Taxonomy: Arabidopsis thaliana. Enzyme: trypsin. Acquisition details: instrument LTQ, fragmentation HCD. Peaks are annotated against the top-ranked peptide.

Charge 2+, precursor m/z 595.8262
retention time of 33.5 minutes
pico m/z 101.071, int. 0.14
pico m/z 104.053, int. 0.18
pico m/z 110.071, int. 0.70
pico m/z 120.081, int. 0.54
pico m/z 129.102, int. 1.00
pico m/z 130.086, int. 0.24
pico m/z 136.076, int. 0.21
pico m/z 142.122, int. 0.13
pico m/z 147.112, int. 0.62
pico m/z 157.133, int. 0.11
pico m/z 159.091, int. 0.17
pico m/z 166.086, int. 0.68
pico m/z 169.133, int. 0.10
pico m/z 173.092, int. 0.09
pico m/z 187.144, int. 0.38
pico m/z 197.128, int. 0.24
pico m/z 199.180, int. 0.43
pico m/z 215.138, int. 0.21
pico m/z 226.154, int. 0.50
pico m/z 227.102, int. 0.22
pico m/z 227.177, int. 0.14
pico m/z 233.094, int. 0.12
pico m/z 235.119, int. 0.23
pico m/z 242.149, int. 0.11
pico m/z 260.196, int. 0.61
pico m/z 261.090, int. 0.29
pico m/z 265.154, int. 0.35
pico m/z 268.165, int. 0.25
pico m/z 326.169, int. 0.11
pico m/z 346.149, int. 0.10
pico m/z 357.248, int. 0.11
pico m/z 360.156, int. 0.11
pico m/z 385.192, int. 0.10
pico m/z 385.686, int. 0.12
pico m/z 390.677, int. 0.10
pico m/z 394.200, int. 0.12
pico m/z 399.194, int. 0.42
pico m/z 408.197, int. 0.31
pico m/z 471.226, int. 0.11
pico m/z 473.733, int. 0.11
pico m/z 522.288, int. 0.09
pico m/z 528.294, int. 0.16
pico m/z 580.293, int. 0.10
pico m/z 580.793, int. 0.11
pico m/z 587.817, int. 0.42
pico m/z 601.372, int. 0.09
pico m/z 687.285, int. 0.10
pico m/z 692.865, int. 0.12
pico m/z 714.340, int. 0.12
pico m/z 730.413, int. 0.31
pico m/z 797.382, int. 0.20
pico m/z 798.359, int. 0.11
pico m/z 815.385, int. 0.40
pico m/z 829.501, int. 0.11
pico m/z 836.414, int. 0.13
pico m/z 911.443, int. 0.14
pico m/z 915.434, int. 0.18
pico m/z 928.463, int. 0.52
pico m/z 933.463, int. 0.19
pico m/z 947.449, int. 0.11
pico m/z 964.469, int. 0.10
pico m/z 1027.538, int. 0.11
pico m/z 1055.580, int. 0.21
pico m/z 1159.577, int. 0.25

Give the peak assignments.
147.11 -> y1, 260.20 -> y2, 522.29 -> y4, 326.17 -> y5^2+, 836.41 -> y7, 964.47 -> y8, 227.18 -> b2, 129.10 -> y1-H2O, 130.09 -> y1-NH3, 947.45 -> y8-NH3, 473.73 -> y8-H2O^2+, 199.18 -> a2, 101.07 -> immonium Q, 120.08 -> immonium F

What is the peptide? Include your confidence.
  LLQNAEFDIK	99%

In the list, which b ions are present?
b2.